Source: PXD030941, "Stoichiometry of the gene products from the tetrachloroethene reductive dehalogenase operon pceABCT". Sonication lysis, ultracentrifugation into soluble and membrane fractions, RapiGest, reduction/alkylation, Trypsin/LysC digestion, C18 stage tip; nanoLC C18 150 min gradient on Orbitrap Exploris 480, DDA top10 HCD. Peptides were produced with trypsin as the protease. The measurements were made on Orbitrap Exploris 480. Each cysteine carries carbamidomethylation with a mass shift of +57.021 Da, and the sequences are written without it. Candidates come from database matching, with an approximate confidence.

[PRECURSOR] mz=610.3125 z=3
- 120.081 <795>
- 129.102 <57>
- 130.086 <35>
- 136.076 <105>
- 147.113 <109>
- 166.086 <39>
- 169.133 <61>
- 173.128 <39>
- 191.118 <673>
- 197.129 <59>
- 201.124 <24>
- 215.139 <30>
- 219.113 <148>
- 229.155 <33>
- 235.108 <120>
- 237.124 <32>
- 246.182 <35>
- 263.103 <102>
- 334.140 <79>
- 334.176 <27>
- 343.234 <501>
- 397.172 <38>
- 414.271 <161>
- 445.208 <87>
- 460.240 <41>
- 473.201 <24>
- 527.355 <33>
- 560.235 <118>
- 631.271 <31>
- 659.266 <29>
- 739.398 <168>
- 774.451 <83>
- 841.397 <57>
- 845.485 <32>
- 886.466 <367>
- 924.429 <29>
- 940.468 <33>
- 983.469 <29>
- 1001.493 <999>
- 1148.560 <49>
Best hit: TYTAEILITESFPSEK - 60%; LTAKNKEAM(ox)STFDEVK as its M+1 isotope - 15%; another sequence or form - 25%
Another sequence also explains some of the peaks.
Observed mass: 1827.916 Da
Identified fragments (best match): immonium F at 120.081, y1-18 at 129.102, y1-17 at 130.086, immonium Y at 136.076, y1 at 147.113, a2 at 237.124, y4 at 460.240, y8 at 924.429